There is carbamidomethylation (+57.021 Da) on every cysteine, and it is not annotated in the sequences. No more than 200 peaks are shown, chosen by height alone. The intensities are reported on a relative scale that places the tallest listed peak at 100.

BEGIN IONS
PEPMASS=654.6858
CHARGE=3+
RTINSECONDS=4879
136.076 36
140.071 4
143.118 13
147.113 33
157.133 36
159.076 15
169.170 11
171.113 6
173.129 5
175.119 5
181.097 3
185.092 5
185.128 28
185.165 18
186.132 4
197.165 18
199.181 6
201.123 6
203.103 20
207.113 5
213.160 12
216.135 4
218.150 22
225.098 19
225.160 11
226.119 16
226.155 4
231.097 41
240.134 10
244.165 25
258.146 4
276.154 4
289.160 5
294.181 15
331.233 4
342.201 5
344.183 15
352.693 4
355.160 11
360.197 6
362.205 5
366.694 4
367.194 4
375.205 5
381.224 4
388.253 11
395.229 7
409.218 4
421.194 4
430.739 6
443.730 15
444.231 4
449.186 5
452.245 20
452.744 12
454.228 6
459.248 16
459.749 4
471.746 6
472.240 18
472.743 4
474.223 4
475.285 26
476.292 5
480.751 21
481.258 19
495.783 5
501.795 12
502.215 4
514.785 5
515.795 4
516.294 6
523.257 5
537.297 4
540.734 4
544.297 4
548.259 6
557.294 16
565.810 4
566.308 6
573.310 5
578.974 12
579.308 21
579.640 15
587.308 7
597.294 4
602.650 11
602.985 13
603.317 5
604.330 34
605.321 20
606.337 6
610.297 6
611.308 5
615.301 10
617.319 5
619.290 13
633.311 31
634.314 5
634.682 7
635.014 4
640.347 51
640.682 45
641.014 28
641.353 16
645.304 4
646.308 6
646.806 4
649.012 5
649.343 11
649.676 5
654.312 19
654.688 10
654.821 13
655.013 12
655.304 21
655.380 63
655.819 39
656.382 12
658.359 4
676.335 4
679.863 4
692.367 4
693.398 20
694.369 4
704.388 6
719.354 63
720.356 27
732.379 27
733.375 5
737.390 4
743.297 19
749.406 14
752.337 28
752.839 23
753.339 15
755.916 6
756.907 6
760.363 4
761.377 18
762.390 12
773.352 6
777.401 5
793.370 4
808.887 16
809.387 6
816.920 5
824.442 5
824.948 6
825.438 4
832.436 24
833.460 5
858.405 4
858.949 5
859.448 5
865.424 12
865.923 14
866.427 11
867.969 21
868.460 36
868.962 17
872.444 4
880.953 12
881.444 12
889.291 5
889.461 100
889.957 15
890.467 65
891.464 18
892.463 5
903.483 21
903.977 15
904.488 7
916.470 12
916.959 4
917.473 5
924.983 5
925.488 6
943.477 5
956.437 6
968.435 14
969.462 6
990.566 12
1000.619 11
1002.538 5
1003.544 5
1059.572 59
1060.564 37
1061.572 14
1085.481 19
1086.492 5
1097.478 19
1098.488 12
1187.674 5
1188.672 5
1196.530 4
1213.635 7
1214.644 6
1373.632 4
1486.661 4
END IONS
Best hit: IASHSHVK[Carbamyl]GLGLDESGLAK (low); alternatively [Carbamyl]-IASHSHVKGLGLDESGLAK (very low)
The site of the modification is ambiguous.
Source protein: RuvB-like 1 (RUVBL1, Q9Y265) | Protein positions: 15-33 | Observed mass: 1961.036 Da
Assignments for the leading candidate:
- 143.118: int GL-CO
- 147.113: y1+
- 157.133: a2+
- 159.076: int AS
- 171.113: int GL
- 185.128: b2+
- 186.132: b2+ M+1
- 201.123: y2-NH3+
- 218.150: y2+
- 225.098: int SH
- 240.134: int SGL-H2O
- 244.165: a3+
- 258.146: int SGL
- 331.233: y3+
- 366.694: b7++
- 367.194: b7++ M+1
- 381.224: a4+
- 388.253: y4+
- 409.218: b4+
- 443.730: b8-NH3++
- 444.231: b8-NH3++ M+1
- 449.186: int SHSH
- 452.245: b8++
- 452.744: b8++ M+1
- 471.746: b9-H2O++
- 472.240: b9-NH3++
- 472.743: b9-NH3++ M+1
- 475.285: y5+
- 476.292: y5+ M+1
- 480.751: b9++
- 537.297: b10++
- 557.294: b11-NH3++
- 565.810: b11++
- 587.308: y6-NH3+
- 604.330: y6+
- 615.301: b6-H2O+
- 633.311: b6+
- 634.314: b6+ M+1
- 649.012: prec-NH3+++
- 654.688: prec+++
- 679.863: b13++
- 704.388: a7+
- 719.354: y7+
- 720.356: y7+ M+1
- 732.379: b7+
- 832.436: y8+
- 872.444: y9-NH3+
- 880.953: y17-NH3++
- 889.461: y9+
- 890.467: y9+ M+1
- 891.464: y9+ M+2
- 892.463: y9+ M+3
- 903.483: b8+
- 904.488: b8+ M+1
- 916.470: y18-NH3++
- 924.983: y18++
- 925.488: y18++ M+1
- 943.477: b9-NH3+
- 1002.538: y10+
- 1003.544: y10+ M+1
- 1059.572: y11+
- 1213.635: y12-NH3+
- 1214.644: y12-NH3+ M+1

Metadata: The sample derives from Homo sapiens. The sample: strain: LoVo. The digestion used trypsin. The peptide ions were fragmented by HCD.